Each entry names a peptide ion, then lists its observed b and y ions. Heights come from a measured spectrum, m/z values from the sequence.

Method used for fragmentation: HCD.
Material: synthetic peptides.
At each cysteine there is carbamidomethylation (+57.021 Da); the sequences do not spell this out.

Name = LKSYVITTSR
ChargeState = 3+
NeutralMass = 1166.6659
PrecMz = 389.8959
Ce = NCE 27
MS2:
175.1190, 0.070 y1
232.6268, 0.030 y4(2+)
242.1863, 0.050 b2
262.1510, 0.090 y2
329.2183, 0.010 b3
363.1987, 0.290 y3
464.2463, 1.000 y4
492.2816, 0.050 b4
577.3304, 0.200 y5
591.3501, 0.230 b5
704.4341, 0.020 b6
$$$$

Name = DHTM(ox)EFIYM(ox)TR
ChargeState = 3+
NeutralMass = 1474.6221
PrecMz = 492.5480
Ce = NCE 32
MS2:
175.1190, 0.160 y1
253.0931, 0.220 b2
293.6363, 0.080 y4(2+)
315.6130, 0.110 b5(2+)
354.1408, 0.120 b3
423.2020, 0.260 y3
501.1762, 0.260 b4
586.2654, 0.980 y4
630.2188, 1.000 b5
699.3494, 0.360 y5
777.2872, 0.330 b6
890.3713, 0.100 b7
$$$$

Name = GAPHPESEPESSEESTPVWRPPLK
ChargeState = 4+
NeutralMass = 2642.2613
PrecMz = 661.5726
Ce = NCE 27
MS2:
129.0659, 0.060 b2
147.1128, 0.180 y1
226.1186, 0.040 b3
260.1969, 0.030 y2
363.1775, 0.140 b4
403.1774, 0.050 b8(2+)
451.7038, 0.140 b9(2+)
454.3024, 0.120 y4
496.8056, 0.570 y8(2+)
516.2251, 0.080 b10(2+)
547.3295, 0.090 y9(2+)
559.7411, 0.070 b11(2+)
589.2729, 0.090 b6
590.8455, 0.220 y10(2+)
603.2571, 0.040 b12(2+)
610.4035, 0.090 y5
613.6476, 0.610 y16(3+)
655.3668, 0.500 y11(2+)
667.7784, 0.030 b13(2+)
676.3049, 0.060 b7
719.8881, 0.300 y12(2+)
763.4041, 0.340 y13(2+)
796.4828, 0.120 y6
805.3475, 1.000 b8
806.9201, 0.670 y14(2+)
871.4414, 0.140 y15(2+)
895.5512, 0.050 y7
919.9678, 0.220 y16(2+)
992.6040, 0.420 y8
1031.4429, 0.260 b10
1093.6517, 0.040 y9
1118.4749, 0.070 b11
$$$$

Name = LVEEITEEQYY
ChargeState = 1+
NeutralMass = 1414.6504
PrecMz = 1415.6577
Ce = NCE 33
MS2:
182.0812, 0.100 y1
213.1598, 0.460 b2
342.2024, 0.390 b3
345.1445, 0.070 y2
471.2449, 1.000 b4
584.3290, 0.110 b5
685.3767, 0.110 b6
814.4193, 0.090 b7
943.4619, 0.080 b8
$$$$

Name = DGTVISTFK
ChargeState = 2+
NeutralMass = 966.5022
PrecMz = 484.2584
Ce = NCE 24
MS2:
147.1128, 0.050 y1
173.0557, 0.080 b2
274.1034, 0.270 b3
294.1812, 0.050 y2
347.7103, 0.050 y6(2+)
373.1718, 0.080 b4
395.2289, 0.060 y3
398.2342, 0.040 y7(2+)
482.2609, 0.410 y4
486.2558, 0.020 b5
595.3450, 1.000 y5
694.4134, 0.540 y6
795.4611, 0.100 y7
852.4825, 0.010 y8
$$$$

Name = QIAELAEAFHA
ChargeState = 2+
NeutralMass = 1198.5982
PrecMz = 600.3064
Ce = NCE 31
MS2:
227.1139, 1.000 y2
242.1499, 0.361 b2
313.1870, 0.120 b3
374.1823, 0.349 y3
379.6952, 0.024 y7(2+)
442.2296, 0.084 b4
445.2194, 0.349 y4
555.7825, 0.060 b10(2+)
574.2620, 0.361 y5
645.2991, 0.795 y6
758.3832, 0.530 y7
826.4305, 0.096 b8
887.4258, 0.265 y8
958.4629, 0.771 y9
1071.5470, 0.048 y10
$$$$

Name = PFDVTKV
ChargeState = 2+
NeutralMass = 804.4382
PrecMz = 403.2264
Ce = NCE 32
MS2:
118.0863, 0.170 y1
245.1284, 0.240 b2
246.1812, 0.670 y2
347.2289, 0.370 y3
354.7000, 0.020 y6(2+)
360.1554, 1.000 b3
446.2973, 0.120 y4
459.2238, 0.210 b4
560.2715, 0.060 b5
561.3243, 0.260 y5
688.3665, 0.020 b6
708.3926, 0.270 y6
$$$$

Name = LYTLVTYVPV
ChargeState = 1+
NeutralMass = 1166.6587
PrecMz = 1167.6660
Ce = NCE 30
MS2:
215.1390, 0.595 y2
277.1547, 0.322 b2
314.2074, 0.428 y3
378.2024, 1.000 b3
477.2708, 0.845 y4
491.2864, 0.310 b4
578.3184, 0.333 y5
590.3548, 0.369 b5
677.3868, 0.190 y6
691.4025, 0.274 b6
790.4709, 0.131 y7
854.4658, 0.179 b7
$$$$

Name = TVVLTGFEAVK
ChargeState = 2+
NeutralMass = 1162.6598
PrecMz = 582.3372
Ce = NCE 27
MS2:
147.1128, 0.040 y1
201.1234, 0.890 b2
246.1812, 0.020 y2
300.1918, 0.400 b3
317.2183, 0.040 y3
413.2758, 0.050 b4
446.2609, 0.030 y4
482.2791, 0.030 y9(2+)
514.3235, 0.030 b5
593.3293, 0.030 y5
650.3508, 0.300 y6
751.3985, 0.680 y7
864.4825, 0.640 y8
963.5510, 1.000 y9
$$$$

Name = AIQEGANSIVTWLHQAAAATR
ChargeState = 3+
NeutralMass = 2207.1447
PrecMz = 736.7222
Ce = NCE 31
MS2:
175.1190, 0.120 y1
185.1284, 0.420 b2
276.1666, 0.060 y2
313.1870, 0.400 b3
347.2037, 0.090 y3
413.2199, 0.250 y8(2+)
418.2408, 0.140 y4
442.2296, 0.090 b4
469.7620, 0.120 y9(2+)
489.2780, 0.200 y5
499.2511, 0.030 b5
560.3151, 0.390 y6
562.8016, 0.150 y10(2+)
613.3254, 0.410 y11(2+)
662.8597, 0.600 y12(2+)
684.3311, 0.030 b7
688.3737, 0.510 y7
719.4017, 0.220 y13(2+)
762.9177, 0.340 y14(2+)
819.9391, 0.300 y15(2+)
825.4326, 1.000 y8
855.4577, 0.130 y16(2+)
883.9684, 0.590 y17(2+)
938.5167, 0.540 y9
948.4897, 0.410 y18(2+)
1012.5190, 0.140 y19(2+)
1124.5959, 0.360 y10
1225.6437, 0.610 y11
1324.7120, 0.460 y12
1437.7961, 0.050 y13
1524.8281, 0.050 y14
1638.8711, 0.020 y15
$$$$

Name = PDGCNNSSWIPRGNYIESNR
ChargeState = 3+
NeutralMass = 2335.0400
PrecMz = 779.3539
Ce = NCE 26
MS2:
213.0870, 0.222 b2
603.3047, 1.000 y10(2+)
659.8467, 0.222 y11(2+)
752.8864, 0.222 y12(2+)
796.4024, 0.333 y13(2+)
839.9185, 0.444 y14(2+)
896.9399, 0.222 y15(2+)
953.9614, 0.444 y16(2+)
1062.4874, 0.778 y18(2+)
1120.0009, 0.667 y19(2+)
$$$$

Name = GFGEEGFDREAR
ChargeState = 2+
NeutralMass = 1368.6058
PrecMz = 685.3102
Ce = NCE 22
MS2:
175.1190, 0.180 y1
205.0972, 0.040 b2
246.1561, 1.000 y2
375.1987, 0.050 y3
391.1612, 0.030 b4
425.7119, 0.380 y7(2+)
490.2332, 0.330 y8(2+)
520.2038, 0.050 b5
531.2997, 0.550 y4
583.2653, 0.110 y10(2+)
598.2543, 0.020 b11(2+)
839.3206, 0.270 b8
850.4166, 0.040 y7
995.4218, 0.030 b9
1124.4644, 0.640 b10
1195.5015, 0.140 b11
$$$$

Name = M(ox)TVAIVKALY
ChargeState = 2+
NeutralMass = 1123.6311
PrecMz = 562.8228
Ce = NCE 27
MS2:
182.0812, 0.680 y1
249.0903, 1.000 b2
295.1652, 0.190 y2
348.1588, 0.620 b3
366.2024, 0.030 y3
380.2253, 0.030 b7(2+)
415.7439, 0.250 b8(2+)
419.1959, 0.280 b4
438.7813, 0.020 y8(2+)
472.2859, 0.090 b9(2+)
494.2973, 0.420 y4
532.2800, 0.160 b5
593.3657, 0.520 y5
631.3484, 0.110 b6
706.4498, 0.410 y6
759.4433, 0.050 b7
777.4869, 0.970 y7
830.4804, 0.370 b8
876.5553, 0.380 y8
943.5645, 0.220 b9
977.6030, 0.070 y9
$$$$